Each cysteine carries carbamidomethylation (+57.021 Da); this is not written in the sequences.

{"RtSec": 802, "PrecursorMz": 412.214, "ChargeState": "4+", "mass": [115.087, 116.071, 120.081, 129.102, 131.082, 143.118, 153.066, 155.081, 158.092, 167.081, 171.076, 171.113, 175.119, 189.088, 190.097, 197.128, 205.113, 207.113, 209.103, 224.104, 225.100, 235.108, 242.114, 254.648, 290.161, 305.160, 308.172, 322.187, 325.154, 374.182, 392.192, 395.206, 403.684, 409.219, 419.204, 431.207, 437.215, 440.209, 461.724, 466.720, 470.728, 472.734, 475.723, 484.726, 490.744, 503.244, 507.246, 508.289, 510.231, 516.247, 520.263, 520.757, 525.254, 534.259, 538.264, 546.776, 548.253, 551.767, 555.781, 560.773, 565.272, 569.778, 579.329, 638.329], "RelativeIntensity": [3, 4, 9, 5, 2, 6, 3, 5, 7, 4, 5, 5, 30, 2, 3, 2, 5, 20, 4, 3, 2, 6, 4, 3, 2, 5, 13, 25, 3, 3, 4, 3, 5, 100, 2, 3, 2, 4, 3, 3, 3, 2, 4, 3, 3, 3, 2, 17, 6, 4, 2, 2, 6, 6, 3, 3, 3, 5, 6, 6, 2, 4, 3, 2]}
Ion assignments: 175.119 -> y1 +R, 322.187 -> y2 +F, 409.219 -> y3 +S, 205.113 -> y3++, 508.289 -> y4 +V, 254.648 -> y4++, 579.329 -> y5 +A, 171.113 -> b2 +VA, 308.172 -> b3 +H, 395.206 -> b4 +S, 510.231 -> b5 +D, 638.329 -> b6 +K, 490.744 -> b10++, 534.259 -> b11++ +S, 569.778 -> b12++ +A, 158.092 -> y1-NH3, 305.160 -> y2-NH3, 392.192 -> y3-NH3, 525.254 -> b11-H2O++, 560.773 -> b12-H2O++, 143.118 -> a2, 155.081 -> internal PG, 171.076 -> internal ST-H2O, 189.088 -> internal ST, 207.113 -> internal SF-CO, 209.103 -> internal AH, 224.104 -> internal PGS-H2O, 225.100 -> internal HS, 235.108 -> internal SF, 242.114 -> internal PGS, 120.081 -> imm(F)
Suggested sequence: VAHSDKPGSTSAVSFR
Probability: 99%
Elemental formula: C70H112N22O24
Calculated monoisotopic mass: 1644.8220 Da
Matched intensity: 75%
Bond coverage: 11 of 15
Source protein: Vesicle-associated membrane protein-associated protein A (Vapa, Q9WV55)
Protein positions: 206-221
Protein's organism: Mus musculus
Order not fixed by the main ion series: V1-A2, P7-T10

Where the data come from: Taxonomy: Mus musculus. Enzyme: trypsin. The fragmentation method was HCD, and the measurements were made on Q Exactive.